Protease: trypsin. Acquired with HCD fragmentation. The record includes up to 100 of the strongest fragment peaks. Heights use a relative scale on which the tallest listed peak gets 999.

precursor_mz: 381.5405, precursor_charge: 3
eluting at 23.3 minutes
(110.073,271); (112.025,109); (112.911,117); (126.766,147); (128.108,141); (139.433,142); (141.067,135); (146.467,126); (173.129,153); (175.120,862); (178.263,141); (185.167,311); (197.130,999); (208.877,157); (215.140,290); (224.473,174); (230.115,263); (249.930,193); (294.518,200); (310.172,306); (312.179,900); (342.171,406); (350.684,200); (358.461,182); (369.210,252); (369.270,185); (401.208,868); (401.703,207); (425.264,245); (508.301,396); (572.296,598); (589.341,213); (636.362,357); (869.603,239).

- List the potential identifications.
  ELVTQM[Oxidation]IHR
Match confidence: confident, 99%

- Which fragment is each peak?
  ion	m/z
y1	175.120
y2	312.179
y3	425.264
y4	572.296
y5++	350.684
y6++	401.208
y4-CH4SO	508.301
y5-CH4SO	636.362
y5-NH3++	342.171
y6-CH4SO++	369.210
a2	215.140
internal TQ	230.115
immonium H	110.073

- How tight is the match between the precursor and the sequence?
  +7.2 ppm, based on a calculated m/z of 381.5377.